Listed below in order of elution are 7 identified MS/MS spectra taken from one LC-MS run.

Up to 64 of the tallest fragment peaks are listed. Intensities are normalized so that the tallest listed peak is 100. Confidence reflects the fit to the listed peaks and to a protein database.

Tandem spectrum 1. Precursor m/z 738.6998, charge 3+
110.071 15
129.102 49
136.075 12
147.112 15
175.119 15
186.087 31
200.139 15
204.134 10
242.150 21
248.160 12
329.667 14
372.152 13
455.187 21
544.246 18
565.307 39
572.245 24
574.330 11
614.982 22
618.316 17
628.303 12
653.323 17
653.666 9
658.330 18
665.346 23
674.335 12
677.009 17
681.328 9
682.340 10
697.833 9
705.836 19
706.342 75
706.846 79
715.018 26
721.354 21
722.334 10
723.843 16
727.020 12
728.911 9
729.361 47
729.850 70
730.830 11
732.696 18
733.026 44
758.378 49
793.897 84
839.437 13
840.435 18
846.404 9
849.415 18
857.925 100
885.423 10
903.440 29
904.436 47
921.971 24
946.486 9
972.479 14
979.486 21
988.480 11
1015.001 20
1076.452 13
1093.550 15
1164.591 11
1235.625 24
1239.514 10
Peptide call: ANADKQAGEAEARSEAAVQAAR, probability 90%
Peak identities:
110.071 15 unassigned
129.102 49 unassigned
136.075 12 unassigned
147.112 15 unassigned
175.119 15 y1
186.087 31 b2
200.139 15 unassigned
204.134 10 unassigned
242.150 21 unassigned
248.160 12 unassigned
329.667 14 unassigned
372.152 13 b4
455.187 21 unassigned
544.246 18 unassigned
565.307 39 y11²⁺
572.245 24 unassigned
574.330 11 unassigned
614.982 22 unassigned
618.316 17 unassigned
628.303 12 b6
653.323 17 y19³⁺
653.666 9 unassigned
658.330 18 unassigned
665.346 23 y13²⁺
674.335 12 unassigned
677.009 17 y20³⁺
681.328 9 b7-H2O
682.340 10 unassigned
697.833 9 unassigned
705.836 19 unassigned
706.342 75 unassigned
706.846 79 unassigned
715.018 26 y21³⁺
721.354 21 y14-NH3²⁺
722.334 10 unassigned
723.843 16 unassigned
727.020 12 unassigned
728.911 9 unassigned
729.361 47 unassigned
729.850 70 unassigned
730.830 11 unassigned
732.696 18 p-H2O³⁺
733.026 44 p-NH3³⁺
758.378 49 y15²⁺
793.897 84 y16²⁺
839.437 13 unassigned
840.435 18 unassigned
846.404 9 unassigned
849.415 18 y17-NH3²⁺
857.925 100 y17²⁺
885.423 10 unassigned
903.440 29 unassigned
904.436 47 unassigned
921.971 24 y18²⁺
946.486 9 unassigned
972.479 14 unassigned
979.486 21 y19²⁺
988.480 11 unassigned
1015.001 20 y20²⁺
1076.452 13 unassigned
1093.550 15 unassigned
1164.591 11 unassigned
1235.625 24 unassigned
1239.514 10 unassigned
Another precursor seems to contribute: LQAAFDEKPQTTK/2 at m/z 738.89, with 147.112 = y1; 242.150 = b2; 248.160 = y2; 946.486 = y8; 1093.550 = y9; 1164.591 = y10; 1235.625 = y11

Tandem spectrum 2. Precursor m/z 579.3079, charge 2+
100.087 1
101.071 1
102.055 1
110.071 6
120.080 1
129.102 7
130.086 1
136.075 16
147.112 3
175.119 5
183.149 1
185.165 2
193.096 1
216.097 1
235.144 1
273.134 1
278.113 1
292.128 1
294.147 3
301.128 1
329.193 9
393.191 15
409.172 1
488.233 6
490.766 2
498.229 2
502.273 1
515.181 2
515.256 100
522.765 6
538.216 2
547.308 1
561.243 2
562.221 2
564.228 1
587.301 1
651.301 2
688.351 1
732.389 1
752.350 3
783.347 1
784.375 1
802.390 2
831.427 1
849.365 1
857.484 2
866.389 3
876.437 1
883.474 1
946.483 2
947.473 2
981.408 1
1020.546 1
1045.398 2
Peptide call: LPANM(ox)IQAQR, probability 90%
Peak identities:
100.087 1 unassigned
101.071 1 immonium Q
102.055 1 unassigned
110.071 6 unassigned
120.080 1 unassigned
129.102 7 unassigned
130.086 1 unassigned
136.075 16 unassigned
147.112 3 unassigned
175.119 5 y1
183.149 1 a2
185.165 2 unassigned
193.096 1 unassigned
216.097 1 unassigned
235.144 1 unassigned
273.134 1 unassigned
278.113 1 unassigned
292.128 1 unassigned
294.147 3 unassigned
301.128 1 unassigned
329.193 9 unassigned
393.191 15 unassigned
409.172 1 unassigned
488.233 6 unassigned
490.766 2 y9-CH4SO²⁺
498.229 2 unassigned
502.273 1 y4
515.181 2 unassigned
515.256 100 unassigned
522.765 6 y9²⁺
538.216 2 unassigned
547.308 1 p-CH4SO²⁺
561.243 2 unassigned
562.221 2 unassigned
564.228 1 unassigned
587.301 1 unassigned
651.301 2 unassigned
688.351 1 unassigned
732.389 1 unassigned
752.350 3 unassigned
783.347 1 unassigned
784.375 1 unassigned
802.390 2 unassigned
831.427 1 unassigned
849.365 1 unassigned
857.484 2 unassigned
866.389 3 unassigned
876.437 1 y7
883.474 1 y8-CH4SO
946.483 2 unassigned
947.473 2 y8
981.408 1 unassigned
1020.546 1 unassigned
1045.398 2 unassigned
Another precursor seems to contribute: AGYNTIEDM(ox)K/2 at m/z 579.26, with 147.112 = y1; 292.128 = b3; 294.147 = y2; 409.172 = y3; 538.216 = y4; 651.301 = y5; 752.350 = y6; 866.389 = y7

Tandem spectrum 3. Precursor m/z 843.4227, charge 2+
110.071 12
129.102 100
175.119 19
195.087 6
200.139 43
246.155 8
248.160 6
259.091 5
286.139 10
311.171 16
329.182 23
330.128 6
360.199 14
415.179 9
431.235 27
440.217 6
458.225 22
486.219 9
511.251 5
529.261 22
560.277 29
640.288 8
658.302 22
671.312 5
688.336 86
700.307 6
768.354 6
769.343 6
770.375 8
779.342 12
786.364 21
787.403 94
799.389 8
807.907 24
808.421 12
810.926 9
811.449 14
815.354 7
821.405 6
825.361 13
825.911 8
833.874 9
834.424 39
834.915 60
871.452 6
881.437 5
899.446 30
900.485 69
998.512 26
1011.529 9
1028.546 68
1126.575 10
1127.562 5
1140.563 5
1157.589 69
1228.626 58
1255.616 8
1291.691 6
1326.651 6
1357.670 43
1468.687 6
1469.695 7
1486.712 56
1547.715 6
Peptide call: AKEEAEQLVQEANAR, probability 99%
Peak identities:
110.071 12 unassigned
129.102 100 unassigned
175.119 19 y1
195.087 6 unassigned
200.139 43 b2
246.155 8 y2
248.160 6 unassigned
259.091 5 internal EE
286.139 10 unassigned
311.171 16 b3-H2O
329.182 23 b3
330.128 6 internal EEA
360.199 14 y3
415.179 9 unassigned
431.235 27 y4
440.217 6 b4-H2O
458.225 22 b4
486.219 9 unassigned
511.251 5 b5-H2O
529.261 22 b5
560.277 29 y5
640.288 8 b6-H2O
658.302 22 b6
671.312 5 y6-NH3
688.336 86 y6
700.307 6 unassigned
768.354 6 b7-H2O
769.343 6 unassigned
770.375 8 y7-NH3
779.342 12 unassigned
786.364 21 b7
787.403 94 y7
799.389 8 y14-NH3²⁺
807.907 24 y14²⁺
808.421 12 unassigned
810.926 9 unassigned
811.449 14 unassigned
815.354 7 unassigned
821.405 6 unassigned
825.361 13 unassigned
825.911 8 unassigned
833.874 9 unassigned
834.424 39 p-H2O²⁺
834.915 60 p-NH3²⁺
871.452 6 a8
881.437 5 b8-H2O
899.446 30 b8
900.485 69 y8
998.512 26 b9
1011.529 9 y9-NH3
1028.546 68 y9
1126.575 10 b10
1127.562 5 unassigned
1140.563 5 y10-NH3
1157.589 69 y10
1228.626 58 y11
1255.616 8 b11
1291.691 6 unassigned
1326.651 6 b12
1357.670 43 y12
1468.687 6 y13-H2O
1469.695 7 y13-NH3
1486.712 56 y13
1547.715 6 unassigned

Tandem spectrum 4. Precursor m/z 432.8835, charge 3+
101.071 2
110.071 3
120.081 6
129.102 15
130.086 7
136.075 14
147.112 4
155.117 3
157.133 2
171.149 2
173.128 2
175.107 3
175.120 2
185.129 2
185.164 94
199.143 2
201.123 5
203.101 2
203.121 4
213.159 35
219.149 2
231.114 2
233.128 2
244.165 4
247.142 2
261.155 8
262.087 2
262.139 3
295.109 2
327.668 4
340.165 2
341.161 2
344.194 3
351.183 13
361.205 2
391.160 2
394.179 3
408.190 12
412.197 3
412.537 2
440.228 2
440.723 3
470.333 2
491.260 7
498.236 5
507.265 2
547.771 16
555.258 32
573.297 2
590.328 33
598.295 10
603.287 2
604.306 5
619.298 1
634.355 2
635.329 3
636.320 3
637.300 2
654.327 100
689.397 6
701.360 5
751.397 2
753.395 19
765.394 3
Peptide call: TTVDREFSWR, probability 90%
Peak identities:
101.071 2 unassigned
110.071 3 unassigned
120.081 6 immonium F
129.102 15 unassigned
130.086 7 unassigned
136.075 14 unassigned
147.112 4 unassigned
155.117 3 unassigned
157.133 2 unassigned
171.149 2 unassigned
173.128 2 unassigned
175.107 3 a2
175.120 2 y1
185.129 2 unassigned
185.164 94 unassigned
199.143 2 unassigned
201.123 5 unassigned
203.101 2 b2
203.121 4 unassigned
213.159 35 unassigned
219.149 2 unassigned
231.114 2 unassigned
233.128 2 unassigned
244.165 4 unassigned
247.142 2 unassigned
261.155 8 unassigned
262.087 2 unassigned
262.139 3 unassigned
295.109 2 unassigned
327.668 4 unassigned
340.165 2 unassigned
341.161 2 unassigned
344.194 3 unassigned
351.183 13 unassigned
361.205 2 unassigned
391.160 2 unassigned
394.179 3 unassigned
408.190 12 unassigned
412.197 3 unassigned
412.537 2 unassigned
440.228 2 unassigned
440.723 3 y6²⁺
470.333 2 unassigned
491.260 7 unassigned
498.236 5 y7²⁺
507.265 2 unassigned
547.771 16 y8²⁺
555.258 32 unassigned
573.297 2 b5
590.328 33 unassigned
598.295 10 y9²⁺
603.287 2 unassigned
604.306 5 unassigned
619.298 1 unassigned
634.355 2 unassigned
635.329 3 unassigned
636.320 3 unassigned
637.300 2 unassigned
654.327 100 unassigned
689.397 6 unassigned
701.360 5 unassigned
751.397 2 unassigned
753.395 19 unassigned
765.394 3 unassigned
Another precursor seems to contribute: YPGWVKD/2 at m/z 432.72, with 262.139 = y2; 361.205 = y3; 603.287 = b5; 604.306 = y5; 701.360 = y6

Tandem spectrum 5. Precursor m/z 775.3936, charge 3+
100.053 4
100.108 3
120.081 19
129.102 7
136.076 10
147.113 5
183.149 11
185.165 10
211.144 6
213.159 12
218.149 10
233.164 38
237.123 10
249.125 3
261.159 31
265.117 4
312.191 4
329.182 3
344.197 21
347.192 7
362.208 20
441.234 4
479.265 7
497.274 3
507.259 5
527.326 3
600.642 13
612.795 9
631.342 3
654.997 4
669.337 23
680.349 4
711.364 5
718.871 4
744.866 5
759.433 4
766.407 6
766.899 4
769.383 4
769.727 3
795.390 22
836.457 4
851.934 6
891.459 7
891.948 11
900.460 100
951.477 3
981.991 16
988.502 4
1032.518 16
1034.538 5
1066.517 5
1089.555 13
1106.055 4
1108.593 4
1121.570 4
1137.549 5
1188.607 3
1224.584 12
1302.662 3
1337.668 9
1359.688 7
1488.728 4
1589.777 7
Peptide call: IFTYPITEGNVTNDKNAVEAK, probability 99%
Peak identities:
100.053 4 unassigned
100.108 3 unassigned
120.081 19 immonium F
129.102 7 y1-H2O
136.076 10 immonium Y
147.113 5 y1
183.149 11 internal PI-CO
185.165 10 unassigned
211.144 6 internal PI
213.159 12 unassigned
218.149 10 y2
233.164 38 a2
237.123 10 internal TY-CO
249.125 3 internal FT
261.159 31 b2
265.117 4 internal TY
312.191 4 internal PIT
329.182 3 y3-H2O
344.197 21 b3-H2O
347.192 7 y3
362.208 20 b3
441.234 4 internal PITE
479.265 7 unassigned
497.274 3 unassigned
507.259 5 b4-H2O
527.326 3 unassigned
600.642 13 unassigned
612.795 9 unassigned
631.342 3 y6
654.997 4 y18³⁺
669.337 23 unassigned
680.349 4 y13²⁺
711.364 5 unassigned
718.871 4 unassigned
744.866 5 y14²⁺
759.433 4 y7
766.407 6 unassigned
766.899 4 unassigned
769.383 4 p-H2O³⁺
769.727 3 p-NH3³⁺
795.390 22 y15²⁺
836.457 4 b7
851.934 6 y16²⁺
891.459 7 y17-H2O²⁺
891.948 11 y17-NH3²⁺
900.460 100 y17²⁺
951.477 3 unassigned
981.991 16 y18²⁺
988.502 4 y9
1032.518 16 y19²⁺
1034.538 5 unassigned
1066.517 5 unassigned
1089.555 13 y10
1106.055 4 y20²⁺
1108.593 4 unassigned
1121.570 4 unassigned
1137.549 5 unassigned
1188.607 3 y11
1224.584 12 unassigned
1302.662 3 y12
1337.668 9 unassigned
1359.688 7 y13
1488.728 4 y14
1589.777 7 y15
Another precursor seems to contribute: LVLSADDKEFVGTR/2 at m/z 775.41, with 213.159 = b2; 1066.517 = y9; 1137.549 = y10; 1224.584 = y11; 1337.668 = y12

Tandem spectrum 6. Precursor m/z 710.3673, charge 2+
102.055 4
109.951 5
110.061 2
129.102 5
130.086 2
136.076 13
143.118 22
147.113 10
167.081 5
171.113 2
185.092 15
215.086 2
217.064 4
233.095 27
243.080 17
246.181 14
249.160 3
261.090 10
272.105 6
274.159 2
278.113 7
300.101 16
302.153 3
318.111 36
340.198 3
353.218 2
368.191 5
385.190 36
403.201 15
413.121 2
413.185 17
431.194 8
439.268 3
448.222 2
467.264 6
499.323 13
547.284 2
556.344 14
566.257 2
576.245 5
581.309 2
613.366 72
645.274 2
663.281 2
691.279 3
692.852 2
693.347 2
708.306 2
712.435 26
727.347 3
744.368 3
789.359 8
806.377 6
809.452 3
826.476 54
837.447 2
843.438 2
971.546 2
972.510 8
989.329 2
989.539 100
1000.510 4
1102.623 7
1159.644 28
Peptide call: EMGIYNVGGPGVVK, probability 99%
Peak identities:
102.055 4 a1
109.951 5 unassigned
110.061 2 unassigned
129.102 5 y1-H2O
130.086 2 y1-NH3
136.076 13 immonium Y
143.118 22 internal GI-CO
147.113 10 y1
167.081 5 unassigned
171.113 2 internal GI
185.092 15 unassigned
215.086 2 unassigned
217.064 4 unassigned
233.095 27 a2
243.080 17 b2-H2O
246.181 14 y2
249.160 3 unassigned
261.090 10 b2
272.105 6 unassigned
274.159 2 unassigned
278.113 7 internal YN
300.101 16 b3-H2O
302.153 3 internal MGI
318.111 36 b3
340.198 3 unassigned
353.218 2 internal PGVV
368.191 5 unassigned
385.190 36 unassigned
403.201 15 a4
413.121 2 unassigned
413.185 17 b4-H2O
431.194 8 b4
439.268 3 unassigned
448.222 2 internal GIYN
467.264 6 unassigned
499.323 13 y5
547.284 2 unassigned
556.344 14 y6
566.257 2 unassigned
576.245 5 b5-H2O
581.309 2 unassigned
613.366 72 y7
645.274 2 unassigned
663.281 2 unassigned
691.279 3 b6-NH3
692.852 2 unassigned
693.347 2 unassigned
708.306 2 b6
712.435 26 y8
727.347 3 unassigned
744.368 3 unassigned
789.359 8 b7-H2O
806.377 6 unassigned
809.452 3 y9-NH3
826.476 54 y9
837.447 2 unassigned
843.438 2 unassigned
971.546 2 unassigned
972.510 8 y10-NH3
989.329 2 unassigned
989.539 100 y10
1000.510 4 unassigned
1102.623 7 y11
1159.644 28 y12

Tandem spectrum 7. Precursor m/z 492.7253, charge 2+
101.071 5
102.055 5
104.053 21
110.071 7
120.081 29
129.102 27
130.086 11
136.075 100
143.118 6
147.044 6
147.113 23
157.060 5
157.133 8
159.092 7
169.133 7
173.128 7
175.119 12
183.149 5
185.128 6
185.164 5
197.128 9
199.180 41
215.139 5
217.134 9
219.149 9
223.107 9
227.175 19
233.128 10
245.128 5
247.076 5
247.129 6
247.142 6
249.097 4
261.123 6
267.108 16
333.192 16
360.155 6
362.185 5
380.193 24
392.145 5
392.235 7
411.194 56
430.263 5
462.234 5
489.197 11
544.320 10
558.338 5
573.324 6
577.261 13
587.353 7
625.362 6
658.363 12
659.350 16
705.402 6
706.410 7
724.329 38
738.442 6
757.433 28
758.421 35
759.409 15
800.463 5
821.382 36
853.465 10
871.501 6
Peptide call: YPFDEWK, probability 99%
Peak identities:
101.071 5 unassigned
102.055 5 immonium E
104.053 21 unassigned
110.071 7 unassigned
120.081 29 immonium F
129.102 27 y1-H2O
130.086 11 y1-NH3
136.075 100 immonium Y
143.118 6 unassigned
147.044 6 unassigned
147.113 23 y1
157.060 5 unassigned
157.133 8 unassigned
159.092 7 immonium W
169.133 7 unassigned
173.128 7 unassigned
175.119 12 unassigned
183.149 5 unassigned
185.128 6 unassigned
185.164 5 unassigned
197.128 9 unassigned
199.180 41 unassigned
215.139 5 unassigned
217.134 9 internal PF-CO
219.149 9 unassigned
223.107 9 unassigned
227.175 19 unassigned
233.128 10 a2
245.128 5 internal PF
247.076 5 unassigned
247.129 6 unassigned
247.142 6 unassigned
249.097 4 unassigned
261.123 6 b2
267.108 16 unassigned
333.192 16 y2
360.155 6 internal PFD
362.185 5 unassigned
380.193 24 a3
392.145 5 internal FDE
392.235 7 unassigned
411.194 56 y6²⁺
430.263 5 unassigned
462.234 5 y3
489.197 11 internal PFDE
544.320 10 unassigned
558.338 5 unassigned
573.324 6 unassigned
577.261 13 y4
587.353 7 unassigned
625.362 6 unassigned
658.363 12 unassigned
659.350 16 unassigned
705.402 6 unassigned
706.410 7 unassigned
724.329 38 y5
738.442 6 unassigned
757.433 28 unassigned
758.421 35 unassigned
759.409 15 unassigned
800.463 5 unassigned
821.382 36 y6
853.465 10 unassigned
871.501 6 unassigned

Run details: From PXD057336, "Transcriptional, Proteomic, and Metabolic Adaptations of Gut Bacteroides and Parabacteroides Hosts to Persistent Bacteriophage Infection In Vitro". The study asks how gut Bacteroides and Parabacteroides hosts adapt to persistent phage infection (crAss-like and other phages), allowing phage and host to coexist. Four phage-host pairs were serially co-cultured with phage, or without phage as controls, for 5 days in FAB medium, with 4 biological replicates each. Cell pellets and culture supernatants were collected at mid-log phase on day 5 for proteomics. The protease used was trypsin. The mass spectrometer used was Orbitrap Exploris 480, with HCD as the fragmentation method.